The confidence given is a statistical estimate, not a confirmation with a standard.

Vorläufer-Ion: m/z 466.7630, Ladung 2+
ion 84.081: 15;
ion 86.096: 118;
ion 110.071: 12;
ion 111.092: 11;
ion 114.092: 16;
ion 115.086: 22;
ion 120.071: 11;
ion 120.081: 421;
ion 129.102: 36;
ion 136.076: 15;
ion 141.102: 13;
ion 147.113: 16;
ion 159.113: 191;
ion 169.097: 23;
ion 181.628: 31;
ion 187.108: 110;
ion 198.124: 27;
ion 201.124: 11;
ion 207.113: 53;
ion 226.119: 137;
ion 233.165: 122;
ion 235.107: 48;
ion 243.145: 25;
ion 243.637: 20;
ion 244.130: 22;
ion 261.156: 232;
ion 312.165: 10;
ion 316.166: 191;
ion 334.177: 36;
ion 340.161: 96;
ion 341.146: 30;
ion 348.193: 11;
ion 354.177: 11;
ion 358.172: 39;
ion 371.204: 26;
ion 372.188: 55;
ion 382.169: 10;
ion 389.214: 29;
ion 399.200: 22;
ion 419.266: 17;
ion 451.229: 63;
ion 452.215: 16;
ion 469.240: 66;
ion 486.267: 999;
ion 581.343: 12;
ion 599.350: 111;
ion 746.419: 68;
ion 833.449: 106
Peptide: VSFIPQNK, 0.99
Modified residues: none
Chemical formula: C43H69N11O12
Calculated monoisotopic mass: 931.5127 Da
Mass error: -1.4 ppm
Share of listed intensity explained: 87%
Cleavages seen: 7 of 7
Protein: Uncharacterized protein At5g13310 (T31B5_130, Q9LYU5)
Taxon: Arabidopsis thaliana
Neutral mass: 931.511 Da
Peak assignments:
ion 84.081: 15 "imm(K-NH3)";
ion 86.096: 118 "imm(L/I)";
ion 110.071: 12 "?";
ion 111.092: 11 "?";
ion 114.092: 16 "?";
ion 115.086: 22 "?";
ion 120.071: 11 "?";
ion 120.081: 421 "imm(F)";
ion 129.102: 36 "y1-H2O";
ion 136.076: 15 "?";
ion 141.102: 13 "?";
ion 147.113: 16 "y1";
ion 159.113: 191 "a2";
ion 169.097: 23 "b2-H2O";
ion 181.628: 31 "?";
ion 187.108: 110 "b2";
ion 198.124: 27 "int(PQ-CO)";
ion 201.124: 11 "?";
ion 207.113: 53 "int(SF-CO)";
ion 226.119: 137 "int(PQ)";
ion 233.165: 122 "?";
ion 235.107: 48 "int(SF)";
ion 243.145: 25 "y2-H2O";
ion 243.637: 20 "y4++";
ion 244.130: 22 "y2-NH3";
ion 261.156: 232 "y2";
ion 312.165: 10 "?";
ion 316.166: 191 "b3-H2O";
ion 334.177: 36 "b3";
ion 340.161: 96 "int(PQN)";
ion 341.146: 30 "?";
ion 348.193: 11 "int(SFI)";
ion 354.177: 11 "?";
ion 358.172: 39 "?";
ion 371.204: 26 "y3-H2O";
ion 372.188: 55 "y3-NH3";
ion 382.169: 10 "?";
ion 389.214: 29 "y3";
ion 399.200: 22 "?";
ion 419.266: 17 "?";
ion 451.229: 63 "?";
ion 452.215: 16 "?";
ion 469.240: 66 "y4-NH3";
ion 486.267: 999 "y4";
ion 581.343: 12 "?";
ion 599.350: 111 "y5";
ion 746.419: 68 "y6";
ion 833.449: 106 "y7"

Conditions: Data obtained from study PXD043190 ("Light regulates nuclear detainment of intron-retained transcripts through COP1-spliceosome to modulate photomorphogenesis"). Organism: Arabidopsis thaliana. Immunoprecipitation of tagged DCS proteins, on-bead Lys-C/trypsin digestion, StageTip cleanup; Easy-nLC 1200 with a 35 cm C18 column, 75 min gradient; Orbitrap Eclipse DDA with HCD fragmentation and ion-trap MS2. Experimental condition: genotype: DCS3 overexpression (HA tag); treatment: immunoprecipitation bait DCS3 (HA tag). The protein sample was treated with trypsin for digestion. Note that fragmentation was by HCD.